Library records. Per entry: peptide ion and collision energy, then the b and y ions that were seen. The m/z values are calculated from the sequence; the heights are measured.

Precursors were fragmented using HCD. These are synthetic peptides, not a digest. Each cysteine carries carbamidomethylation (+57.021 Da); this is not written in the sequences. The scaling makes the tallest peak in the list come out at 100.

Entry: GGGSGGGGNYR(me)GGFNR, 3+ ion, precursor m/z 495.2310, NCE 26
x 685.321; relInt 13; label y14++
x 656.811; relInt 21; label y13++
x 613.295; relInt 100; label y12++
x 584.784; relInt 47; label y11++
x 556.273; relInt 20; label y10++
x 527.763; relInt 6; label y9++
x 499.252; relInt 1; label y8++
x 316.125; relInt 2; label b5
x 259.104; relInt 6; label b4
x 172.072; relInt 5; label b3
x 115.050; relInt 5; label b2

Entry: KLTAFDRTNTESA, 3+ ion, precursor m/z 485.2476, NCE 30
x 1047.558; relInt 1; label b9
x 682.844; relInt 20; label b12++
x 676.366; relInt 2; label b6
x 639.328; relInt 60; label b11++
x 574.807; relInt 39; label b10++
x 524.283; relInt 20; label b9++
x 467.261; relInt 2; label b8++
x 416.737; relInt 2; label b7++
x 414.271; relInt 7; label b4
x 343.234; relInt 4; label b3
x 242.186; relInt 13; label b2
x 177.087; relInt 100; label y2

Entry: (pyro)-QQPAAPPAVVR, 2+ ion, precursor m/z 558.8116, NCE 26
x 877.525; relInt 7; label y9
x 780.473; relInt 6; label y8
x 709.436; relInt 17; label y7
x 638.398; relInt 100; label y6
x 541.346; relInt 5; label y5
x 479.225; relInt 10; label b5
x 439.266; relInt 64; label y9++
x 408.188; relInt 45; label b4
x 355.221; relInt 1; label y7++
x 337.151; relInt 15; label b3
x 319.703; relInt 19; label y6++
x 274.187; relInt 2; label y2
x 240.098; relInt 5; label b2
x 175.119; relInt 1; label y1

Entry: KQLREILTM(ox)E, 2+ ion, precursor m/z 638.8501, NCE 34
x 1148.598; relInt 17; label y9
x 1020.539; relInt 20; label y8
x 982.604; relInt 39; label b8
x 907.455; relInt 5; label y7
x 881.557; relInt 95; label b7
x 768.473; relInt 58; label b6
x 655.389; relInt 27; label b5
x 565.324; relInt 20; label b9++
x 526.346; relInt 13; label b4
x 509.228; relInt 7; label y4
x 491.806; relInt 32; label b8++
x 441.282; relInt 24; label b7++
x 396.144; relInt 44; label y3
x 384.740; relInt 17; label b6++
x 370.245; relInt 5; label b3
x 328.198; relInt 8; label b5++
x 295.096; relInt 100; label y2
x 257.161; relInt 5; label b2
x 148.060; relInt 95; label y1